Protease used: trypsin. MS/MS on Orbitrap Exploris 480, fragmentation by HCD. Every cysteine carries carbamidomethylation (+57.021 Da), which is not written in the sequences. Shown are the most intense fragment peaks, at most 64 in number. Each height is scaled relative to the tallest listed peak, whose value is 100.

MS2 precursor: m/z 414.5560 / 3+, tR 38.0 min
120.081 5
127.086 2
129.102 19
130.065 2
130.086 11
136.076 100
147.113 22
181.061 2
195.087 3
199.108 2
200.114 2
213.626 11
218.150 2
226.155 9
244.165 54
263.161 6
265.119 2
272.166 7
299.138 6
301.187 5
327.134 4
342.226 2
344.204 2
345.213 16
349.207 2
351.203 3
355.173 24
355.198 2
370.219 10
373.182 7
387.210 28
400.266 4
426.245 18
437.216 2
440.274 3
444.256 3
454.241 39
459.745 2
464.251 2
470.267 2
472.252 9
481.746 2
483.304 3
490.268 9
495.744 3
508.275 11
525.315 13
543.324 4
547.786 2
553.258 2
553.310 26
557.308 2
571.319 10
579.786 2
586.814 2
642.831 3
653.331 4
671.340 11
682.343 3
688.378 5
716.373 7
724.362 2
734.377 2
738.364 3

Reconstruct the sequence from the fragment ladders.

The neutral mass is 1240.646 Da for the 3+ precursor at m/z 414.5560.

Beginning at water plus a proton (19.018), read the y ions from the C-terminus:
y1 147.113: +128.095 = K
y2 244.165: +97.052 = P
y3 345.213: +101.048 = T
y4 508.275: +163.062 = Y
y5 671.340: +163.065 = Y
Last y ion to MH+: 570.31 = an unread stretch

b-ion ladder, read starting at the N-terminus, from a single proton (1.007):
b(n) 373.182: +372.175 = maybe W + W
b(n) 472.252: +99.070 = V
b(n) 571.319: +99.067 = V
b(n) 734.377: +163.058 = Y

What the steps support is <gap 372.175>VVYYTPK; they leave the rest open.

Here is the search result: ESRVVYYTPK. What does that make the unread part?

Gap 372.175 -> ESR (372.176)
Total: 1240.645 Da calculated, 1240.646 Da from the precursor.

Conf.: 99%
Peak assignments: y(1)-H2O+ 129.102; y(1)-NH3+ 130.086; immonium Y 136.076; y(1)+ 147.113; TP internal 199.108; y(2)-H2O+ 226.155; y(2)+ 244.165; YT internal 265.119; YY-CO internal 299.138; YY internal 327.134; y(3)+ 345.213; b(3)-H2O+ 355.173; b(3)+ 373.182; a(4)+ 444.256; b(4)-H2O+ 454.241; b(4)+ 472.252; y(4)-H2O+ 490.268; y(4)+ 508.275; a(5)+ 543.324; b(5)-H2O+ 553.310; b(5)+ 571.319; y(5)-H2O+ 653.331; y(5)+ 671.340; b(6)-H2O+ 716.373; b(6)+ 734.377